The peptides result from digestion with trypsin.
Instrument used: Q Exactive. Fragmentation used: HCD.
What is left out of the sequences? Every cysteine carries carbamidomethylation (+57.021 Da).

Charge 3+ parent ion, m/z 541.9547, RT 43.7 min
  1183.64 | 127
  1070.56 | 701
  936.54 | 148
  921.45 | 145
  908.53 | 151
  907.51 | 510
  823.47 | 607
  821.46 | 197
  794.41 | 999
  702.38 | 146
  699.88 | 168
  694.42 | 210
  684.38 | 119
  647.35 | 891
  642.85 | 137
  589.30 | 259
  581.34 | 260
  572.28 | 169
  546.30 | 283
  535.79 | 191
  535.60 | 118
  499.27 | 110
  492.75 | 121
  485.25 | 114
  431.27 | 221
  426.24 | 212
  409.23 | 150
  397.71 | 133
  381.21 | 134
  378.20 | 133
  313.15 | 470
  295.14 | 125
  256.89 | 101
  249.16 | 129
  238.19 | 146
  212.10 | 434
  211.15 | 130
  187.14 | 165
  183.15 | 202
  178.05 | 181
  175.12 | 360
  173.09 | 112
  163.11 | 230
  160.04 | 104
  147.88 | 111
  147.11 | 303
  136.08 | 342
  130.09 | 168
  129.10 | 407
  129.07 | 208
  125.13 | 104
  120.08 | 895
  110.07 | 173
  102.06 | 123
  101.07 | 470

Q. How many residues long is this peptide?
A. Its length is 14 residues.

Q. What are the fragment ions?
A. 175.12 y1; 431.27 y3; 546.30 y4; 647.35 y5; 794.41 y6; 397.71 y6(2+); 907.51 y7; 1070.56 y8; 535.79 y8(2+); 1183.64 y9; 642.85 y10(2+); 699.88 y11(2+); 499.27 y12(3+); 129.07 b2; 101.07 a2; 212.10 PN internal; 295.14 PNT-H2O internal; 313.15 PNT internal; 378.20 TLY internal; 426.24 PNTL internal; 589.30 PNTLY internal; 702.38 PNTLYL internal; 120.08 imm. F; 136.08 imm. Y

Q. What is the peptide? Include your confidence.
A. GAPNTLYLFTDQKR - secure, 99%